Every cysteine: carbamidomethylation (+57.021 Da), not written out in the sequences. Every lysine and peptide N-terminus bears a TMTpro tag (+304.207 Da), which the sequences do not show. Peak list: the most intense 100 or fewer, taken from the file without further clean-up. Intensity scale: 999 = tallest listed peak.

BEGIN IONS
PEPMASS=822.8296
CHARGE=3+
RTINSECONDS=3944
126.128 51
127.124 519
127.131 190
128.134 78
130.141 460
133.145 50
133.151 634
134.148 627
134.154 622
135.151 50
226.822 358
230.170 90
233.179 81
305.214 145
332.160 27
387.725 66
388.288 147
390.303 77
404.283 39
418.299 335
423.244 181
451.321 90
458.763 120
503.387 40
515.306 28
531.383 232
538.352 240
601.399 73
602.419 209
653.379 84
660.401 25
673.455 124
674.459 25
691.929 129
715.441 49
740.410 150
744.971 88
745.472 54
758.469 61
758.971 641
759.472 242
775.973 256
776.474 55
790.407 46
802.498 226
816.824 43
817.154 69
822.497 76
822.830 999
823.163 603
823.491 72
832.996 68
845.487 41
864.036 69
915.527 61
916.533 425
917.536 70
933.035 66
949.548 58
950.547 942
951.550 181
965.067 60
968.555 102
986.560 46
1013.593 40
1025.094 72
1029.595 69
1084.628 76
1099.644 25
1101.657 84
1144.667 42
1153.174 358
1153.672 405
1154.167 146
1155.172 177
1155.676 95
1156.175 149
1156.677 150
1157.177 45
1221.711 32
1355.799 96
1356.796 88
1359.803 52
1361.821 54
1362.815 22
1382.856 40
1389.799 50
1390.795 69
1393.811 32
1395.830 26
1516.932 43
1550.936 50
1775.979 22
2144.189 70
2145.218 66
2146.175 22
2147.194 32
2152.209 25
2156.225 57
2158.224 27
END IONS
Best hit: LIAAENPAKPLSDSK - very high
Formula: C92[13C]21H191N21[15N]6O32 | Calculated monoisotopic mass: 2465.4675 Da | Intensity explained: 72% | Cleavages seen: 13 of 14 | Observed mass: 2465.467 Da | Order not shown by the fragments: P10-L11
Peak assignments: 822.830 = prec+++, 950.547 = y6, 758.971 = b9++, 133.151 = reporter, 134.148 = reporter, 134.154 = reporter, 823.163 = prec+++ 13C, 127.124 = reporter, 130.141 = reporter, 916.533 = b6, 418.299 = b1, 775.973 = y9++, 759.472 = b9++ 13C, 538.352 = y2, 531.383 = b2, 802.498 = b5, 602.419 = b3, 127.131 = reporter, 951.550 = y6 13C, 740.410 = y4, 305.214 = whole tag, 691.929 = y7++, 673.455 = b4, 968.555 = y13++, 451.321 = y1, 653.379 = y3, 128.134 = reporter, 390.303 = a1, 1084.628 = b8, 601.399 = PAK internal, 1025.094 = y14++, 823.491 = prec+++ 13C2, 917.536 = b6 13C, 864.036 = b11++, 817.154 = prec-H2O+++ 13C, 832.996 = y10++, 933.035 = y12++, 965.067 = b13++, 776.474 = y9++ 13C, 126.128 = reporter, 1550.936 = y9, 135.151 = reporter, 133.145 = reporter, 715.441 = NPAK internal, 1516.932 = b9, 816.824 = prec-H2O+++, 1382.856 = y7, 503.387 = a2, 1013.593 = b7, 674.459 = b4 13C

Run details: Cleaved with trypsin. Measurements were performed with Orbitrap Fusion Lumos as the instrument.